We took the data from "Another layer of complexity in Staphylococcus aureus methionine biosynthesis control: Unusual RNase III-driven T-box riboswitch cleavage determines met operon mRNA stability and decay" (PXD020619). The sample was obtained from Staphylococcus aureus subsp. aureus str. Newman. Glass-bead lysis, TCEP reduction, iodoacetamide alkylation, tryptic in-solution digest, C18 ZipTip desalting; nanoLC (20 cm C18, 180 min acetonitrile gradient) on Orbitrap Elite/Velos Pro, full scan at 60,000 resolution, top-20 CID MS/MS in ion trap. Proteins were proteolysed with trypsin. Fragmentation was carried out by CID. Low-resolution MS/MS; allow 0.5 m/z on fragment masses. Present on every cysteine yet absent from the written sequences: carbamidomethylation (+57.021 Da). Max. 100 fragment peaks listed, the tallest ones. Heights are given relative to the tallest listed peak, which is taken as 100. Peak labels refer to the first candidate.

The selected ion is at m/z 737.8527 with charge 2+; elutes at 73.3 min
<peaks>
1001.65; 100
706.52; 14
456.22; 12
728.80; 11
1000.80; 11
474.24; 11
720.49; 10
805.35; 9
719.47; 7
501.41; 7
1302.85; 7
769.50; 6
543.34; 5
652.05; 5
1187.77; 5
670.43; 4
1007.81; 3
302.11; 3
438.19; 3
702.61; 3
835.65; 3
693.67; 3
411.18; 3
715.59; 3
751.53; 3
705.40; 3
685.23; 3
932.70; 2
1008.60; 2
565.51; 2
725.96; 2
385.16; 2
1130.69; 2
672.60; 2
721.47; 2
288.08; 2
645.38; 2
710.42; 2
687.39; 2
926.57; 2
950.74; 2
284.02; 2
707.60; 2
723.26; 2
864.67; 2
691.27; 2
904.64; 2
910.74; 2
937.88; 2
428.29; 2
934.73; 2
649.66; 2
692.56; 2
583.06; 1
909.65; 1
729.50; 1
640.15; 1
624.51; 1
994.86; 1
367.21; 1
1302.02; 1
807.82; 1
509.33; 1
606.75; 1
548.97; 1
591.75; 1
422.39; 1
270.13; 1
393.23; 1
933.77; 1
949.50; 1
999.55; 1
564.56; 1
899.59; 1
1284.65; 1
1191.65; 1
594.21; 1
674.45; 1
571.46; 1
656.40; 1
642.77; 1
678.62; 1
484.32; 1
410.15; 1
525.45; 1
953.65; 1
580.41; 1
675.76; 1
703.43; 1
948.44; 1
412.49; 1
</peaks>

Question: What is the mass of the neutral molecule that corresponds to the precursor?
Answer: 1473.691 Da = 2 × (m/z − 1.00728).

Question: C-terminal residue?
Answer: K, lysine.

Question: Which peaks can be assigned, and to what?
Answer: b5-H2O+ at 456.22, b5+ at 474.24, y8++ at 501.41, y4+ at 543.34, y11++ at 652.05, b7+ at 670.43, y5+ at 706.52, y5+ isotope at 707.60, parent-H2O++ at 728.80, b8-H2O+ at 751.53, b8+ at 769.50, y6+ at 805.35, b9+ at 932.70, b9+ isotope at 933.77, y8+ at 1001.65, y9+ at 1130.69

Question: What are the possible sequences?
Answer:
  TADGEPVVYCLDK[Label:13C(6)15N(2)]: confident

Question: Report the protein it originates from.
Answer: Transcriptional regulator, GntR family protein (NWMN_1186, A0A0H3K8E7), residues 132 to 144.

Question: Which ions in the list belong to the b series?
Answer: b5, b7, b8 and b9.

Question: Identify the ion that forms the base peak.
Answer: The peak at m/z 1001.65 is assigned to y8+, which represents the last 8 residues (PVVYCLDK), charge 1+.